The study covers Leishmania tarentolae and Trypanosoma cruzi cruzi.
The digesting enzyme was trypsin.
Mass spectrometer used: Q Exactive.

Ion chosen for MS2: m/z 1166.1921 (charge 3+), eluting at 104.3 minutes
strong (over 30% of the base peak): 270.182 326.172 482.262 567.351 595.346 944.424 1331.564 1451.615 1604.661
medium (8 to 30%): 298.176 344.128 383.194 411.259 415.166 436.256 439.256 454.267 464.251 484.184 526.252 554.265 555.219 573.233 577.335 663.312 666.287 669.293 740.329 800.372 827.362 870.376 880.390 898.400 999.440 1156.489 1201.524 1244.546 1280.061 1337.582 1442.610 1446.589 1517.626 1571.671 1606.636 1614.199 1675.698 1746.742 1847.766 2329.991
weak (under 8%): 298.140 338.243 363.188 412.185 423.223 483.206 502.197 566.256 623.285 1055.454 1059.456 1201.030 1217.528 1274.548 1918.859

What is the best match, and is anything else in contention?
1. GVLPDLPMDASAPAENATAASADGGGTDGSHHYESK: near certain

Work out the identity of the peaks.
  270.182 b3+
  298.140 int PAE
  326.172 int LPD
  344.128 int PMD
  363.188 y3+
  412.185 int PAEN
  415.166 int PMDA
  423.223 int PDLP
  439.256 int LPDL
  454.267 a5+
  464.251 b5-H2O+
  482.262 b5+
  502.197 int PMDAS
  526.252 y4+
  554.265 int PDLPM
  567.351 a6+
  573.233 int PMDASA
  577.335 b6-H2O+
  595.346 b6+
  663.312 y5+
  666.287 y13++
  669.293 int PDLPMD
  800.372 y6+
  870.376 y7-NH3+
  944.424 y8+
  1059.456 y9+
  1156.489 y24-H2O++
  1201.030 y25++
  1201.524 y25++ isotope
  1217.528 y11+
  1244.546 y26++
  1274.548 y12+
  1280.061 y27++
  1331.564 y13+
  1337.582 y28++
  1442.610 y30-H2O++
  1446.589 y14+
  1451.615 y30++
  1517.626 y15+
  1604.661 y16+
  1614.199 y33++
  1675.698 y17+
  1746.742 y18+
  1847.766 y19+
  2329.991 y24+

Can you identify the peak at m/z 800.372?
Peak m/z 800.372 -> y6+: the last 6 residues (HHYESK), charge 1+.

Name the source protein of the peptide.
Uncharacterized protein (LtaPh_2624200, A0A640KK23, Leishmania tarentolae), residues 229 to 264.

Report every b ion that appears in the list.
b3, b5 and b6.